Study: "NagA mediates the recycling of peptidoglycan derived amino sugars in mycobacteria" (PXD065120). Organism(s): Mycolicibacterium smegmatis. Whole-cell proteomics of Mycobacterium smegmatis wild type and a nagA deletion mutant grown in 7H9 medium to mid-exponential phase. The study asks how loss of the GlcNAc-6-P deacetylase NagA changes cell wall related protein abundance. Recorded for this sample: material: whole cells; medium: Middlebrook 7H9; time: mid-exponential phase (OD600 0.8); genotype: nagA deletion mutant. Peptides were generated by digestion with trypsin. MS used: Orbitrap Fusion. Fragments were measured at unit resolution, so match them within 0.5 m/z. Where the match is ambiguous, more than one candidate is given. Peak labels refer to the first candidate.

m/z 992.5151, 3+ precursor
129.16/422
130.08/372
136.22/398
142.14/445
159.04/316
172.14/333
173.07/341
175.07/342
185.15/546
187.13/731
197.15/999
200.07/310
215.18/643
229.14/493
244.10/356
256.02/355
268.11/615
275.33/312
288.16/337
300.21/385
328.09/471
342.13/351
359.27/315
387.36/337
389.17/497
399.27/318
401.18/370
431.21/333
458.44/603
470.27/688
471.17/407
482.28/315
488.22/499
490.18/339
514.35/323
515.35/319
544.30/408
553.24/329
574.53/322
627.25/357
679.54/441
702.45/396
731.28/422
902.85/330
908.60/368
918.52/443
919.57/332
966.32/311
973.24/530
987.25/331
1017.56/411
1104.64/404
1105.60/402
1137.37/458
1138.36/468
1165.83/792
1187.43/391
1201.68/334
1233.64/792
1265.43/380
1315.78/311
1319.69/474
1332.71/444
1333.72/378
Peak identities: 129.16: y1-H2O | 187.13: a2 | 197.15: b2-H2O | 215.18: b2 | 275.33: y2 | 488.22: b5 | 702.45: b7 | 918.52: y8 | 919.57: y8 isotope | 973.24: y18²⁺ | 1017.56: y9 | 1104.64: y10 | 1187.43: y22²⁺ | 1201.68: b23²⁺ | 1233.64: y11 | 1332.71: y12 | 1333.72: y12 isotope
Best candidate: ITATTDVTDLADVDLVVESVTENAEVKK
Conf.: 90%
Mods: none
Chemical formula: C127H215N31O50
Theoretical neutral mass: 2974.5234 Da
Mass error: +0.0 ppm
Bond coverage: 12 of 27
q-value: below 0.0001
Organism: Mycolicibacterium smegmatis
Neutral mass: 2974.523 Da
Residues the ladder does not order: I1-T2, A3-T5, T8-L10, A11-V16, T21-N23, A24-V26